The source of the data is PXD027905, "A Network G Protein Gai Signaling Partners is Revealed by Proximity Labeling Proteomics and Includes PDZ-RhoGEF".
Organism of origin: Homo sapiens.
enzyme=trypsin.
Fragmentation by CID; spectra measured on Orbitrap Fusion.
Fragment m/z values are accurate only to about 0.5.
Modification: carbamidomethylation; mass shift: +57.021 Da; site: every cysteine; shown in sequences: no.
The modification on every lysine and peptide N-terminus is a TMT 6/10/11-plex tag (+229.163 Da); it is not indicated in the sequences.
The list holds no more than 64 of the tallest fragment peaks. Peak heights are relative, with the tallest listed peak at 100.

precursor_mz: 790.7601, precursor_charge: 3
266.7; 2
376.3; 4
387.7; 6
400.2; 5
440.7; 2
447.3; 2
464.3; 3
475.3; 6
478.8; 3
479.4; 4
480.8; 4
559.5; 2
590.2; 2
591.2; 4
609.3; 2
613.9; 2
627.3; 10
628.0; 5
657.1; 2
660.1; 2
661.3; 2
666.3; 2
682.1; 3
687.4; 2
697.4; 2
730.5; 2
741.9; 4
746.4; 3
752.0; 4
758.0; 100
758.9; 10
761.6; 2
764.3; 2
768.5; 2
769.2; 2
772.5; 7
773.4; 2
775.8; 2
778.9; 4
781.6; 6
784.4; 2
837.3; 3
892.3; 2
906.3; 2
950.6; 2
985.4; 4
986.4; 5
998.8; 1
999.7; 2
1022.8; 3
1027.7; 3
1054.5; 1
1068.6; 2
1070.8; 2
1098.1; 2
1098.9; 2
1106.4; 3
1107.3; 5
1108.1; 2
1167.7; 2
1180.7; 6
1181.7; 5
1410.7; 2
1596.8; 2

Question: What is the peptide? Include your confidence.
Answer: SGPPEGGSVAVQDADIEKR
Confidence: confident

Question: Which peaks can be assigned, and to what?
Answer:
| m/z | ion |
|---|---|
| 387.7 | y4 2+ |
| 480.8 | y6 2+ |
| 661.3 | y3 |
| 837.3 | y14 2+ |
| 1027.7 | y18 2+ |
| 1068.6 | b10 |
| 1410.7 | b13 |
| 1596.8 | b15 |